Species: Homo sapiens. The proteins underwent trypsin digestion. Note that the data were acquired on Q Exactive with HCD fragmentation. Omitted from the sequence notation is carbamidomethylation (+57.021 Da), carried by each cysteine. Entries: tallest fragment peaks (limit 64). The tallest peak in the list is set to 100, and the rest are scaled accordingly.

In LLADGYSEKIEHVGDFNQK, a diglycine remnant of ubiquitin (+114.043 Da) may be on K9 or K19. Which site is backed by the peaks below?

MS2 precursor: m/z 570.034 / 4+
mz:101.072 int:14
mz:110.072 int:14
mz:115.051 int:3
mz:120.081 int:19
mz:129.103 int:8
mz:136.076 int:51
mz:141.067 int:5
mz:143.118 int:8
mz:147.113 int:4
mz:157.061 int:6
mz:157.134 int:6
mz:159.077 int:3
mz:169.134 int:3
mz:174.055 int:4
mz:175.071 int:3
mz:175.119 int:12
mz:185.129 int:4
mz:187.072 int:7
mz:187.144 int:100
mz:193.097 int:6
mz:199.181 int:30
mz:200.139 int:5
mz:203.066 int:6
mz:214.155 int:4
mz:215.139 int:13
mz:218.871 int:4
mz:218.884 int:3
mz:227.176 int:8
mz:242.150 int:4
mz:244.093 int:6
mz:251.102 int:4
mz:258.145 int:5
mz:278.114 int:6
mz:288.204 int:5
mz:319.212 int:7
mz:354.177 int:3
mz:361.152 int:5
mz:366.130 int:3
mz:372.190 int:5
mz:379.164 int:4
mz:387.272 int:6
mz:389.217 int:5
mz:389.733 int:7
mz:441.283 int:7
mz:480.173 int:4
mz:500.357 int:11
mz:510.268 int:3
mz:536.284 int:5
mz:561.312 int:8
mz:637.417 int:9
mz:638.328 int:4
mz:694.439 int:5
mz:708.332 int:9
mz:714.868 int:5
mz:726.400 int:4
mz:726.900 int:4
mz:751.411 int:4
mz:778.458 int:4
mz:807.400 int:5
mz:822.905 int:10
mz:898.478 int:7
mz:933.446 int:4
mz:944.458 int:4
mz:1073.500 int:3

y4 at 536.284, y6 at 708.332 and y7 at 807.400: consistent with K9, not with K19. With the modification at K9, the peptide reads LLADGYSEK[GG]IEHVGDFNQK.

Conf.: 99%
Ion assignments:
101.07 → imm. Q
110.07 → imm. H
120.08 → imm. F
129.10 → y1-H2O
136.08 → imm. Y
147.11 → y1
199.18 → a2
227.18 → b2
244.09 → int. ADG
258.15 → y2-NH3
372.19 → y3-NH3
389.22 → y3
536.28 → y4
708.33 → y6
714.87 → y11++
807.40 → y7
822.91 → y13++
944.46 → y8
1073.50 → y9